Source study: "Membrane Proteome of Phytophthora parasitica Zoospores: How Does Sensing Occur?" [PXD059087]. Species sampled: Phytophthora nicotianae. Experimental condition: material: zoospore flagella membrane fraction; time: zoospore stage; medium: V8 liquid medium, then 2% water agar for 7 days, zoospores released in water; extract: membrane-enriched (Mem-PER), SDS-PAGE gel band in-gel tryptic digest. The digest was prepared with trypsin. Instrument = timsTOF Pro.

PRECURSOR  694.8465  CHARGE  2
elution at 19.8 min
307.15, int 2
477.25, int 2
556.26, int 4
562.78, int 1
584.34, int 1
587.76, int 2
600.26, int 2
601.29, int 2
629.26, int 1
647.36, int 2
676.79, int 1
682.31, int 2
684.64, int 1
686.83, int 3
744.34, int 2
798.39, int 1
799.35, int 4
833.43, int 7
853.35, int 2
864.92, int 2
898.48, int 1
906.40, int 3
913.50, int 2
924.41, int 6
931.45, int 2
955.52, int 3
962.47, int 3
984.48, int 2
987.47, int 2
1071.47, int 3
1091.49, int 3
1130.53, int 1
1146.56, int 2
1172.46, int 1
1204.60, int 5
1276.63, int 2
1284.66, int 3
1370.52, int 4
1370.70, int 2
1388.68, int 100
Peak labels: 307.15: y2 +C[+57.0215]K | 477.25: y4 +AV | 647.36: y6 +GI | 833.43: y8 +GE | 962.47: y9 +E | 1091.49: y10 +E | 1204.60: y11 +L | 556.26: b5 | 799.35: b8 +GEG | 1388.68: prec
ID: PSLEEGEGIAVC[+57.0215]K
How sure: very strong, 99%
PTMs: carbamidomethylation on C12
Precursor mass error: +9.4 ppm
Explained intensity: 66%
Backbone bonds with an ion: 8 of 12
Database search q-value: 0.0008
Precursor neutral mass: 1387.678 Da